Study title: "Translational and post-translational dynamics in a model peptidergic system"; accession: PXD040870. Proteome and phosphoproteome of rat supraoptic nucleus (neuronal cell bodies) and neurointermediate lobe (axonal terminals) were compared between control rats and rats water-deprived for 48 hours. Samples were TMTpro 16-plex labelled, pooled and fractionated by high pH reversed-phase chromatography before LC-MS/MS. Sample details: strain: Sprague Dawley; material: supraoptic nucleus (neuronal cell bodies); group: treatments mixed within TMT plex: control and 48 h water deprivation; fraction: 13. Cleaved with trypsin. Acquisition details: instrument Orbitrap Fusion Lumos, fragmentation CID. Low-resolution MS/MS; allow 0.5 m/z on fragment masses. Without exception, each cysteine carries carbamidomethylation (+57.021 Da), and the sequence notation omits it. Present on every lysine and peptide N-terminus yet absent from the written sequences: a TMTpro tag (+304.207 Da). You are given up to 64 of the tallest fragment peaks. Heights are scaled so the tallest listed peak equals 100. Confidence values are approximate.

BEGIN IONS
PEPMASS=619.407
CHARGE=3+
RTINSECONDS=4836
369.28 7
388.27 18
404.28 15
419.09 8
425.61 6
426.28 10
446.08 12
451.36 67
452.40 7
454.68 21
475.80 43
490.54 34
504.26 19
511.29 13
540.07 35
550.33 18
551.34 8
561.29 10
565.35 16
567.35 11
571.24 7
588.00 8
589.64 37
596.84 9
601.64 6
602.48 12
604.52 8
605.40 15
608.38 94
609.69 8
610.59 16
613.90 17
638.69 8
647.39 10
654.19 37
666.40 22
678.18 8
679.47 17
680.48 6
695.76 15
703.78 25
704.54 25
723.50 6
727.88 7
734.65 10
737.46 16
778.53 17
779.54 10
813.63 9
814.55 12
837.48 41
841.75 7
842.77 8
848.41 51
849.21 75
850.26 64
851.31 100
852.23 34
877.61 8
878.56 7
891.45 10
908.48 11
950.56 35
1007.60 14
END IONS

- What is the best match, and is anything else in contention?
  KLEVVEVK
Estimated confidence: firm, 99%
Not ruled out: none in contention

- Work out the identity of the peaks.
  451.36 = y1 | 589.64 = b5(2+) | 654.19 = b6(2+) | 540.07 = b4(2+) | 490.54 = b3(2+) | 703.78 = b7(2+) | 504.26 = y6(2+) | 550.33 = y2 | 679.47 = y3 | 778.53 = y4 | 737.46 = b1 | 779.54 = y4 iso1 | 877.61 = y5 | 369.28 = b1(2+) | 452.40 = y1 iso1 | 680.48 = y3 iso1

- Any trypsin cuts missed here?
  Count: 1. Location: after K1.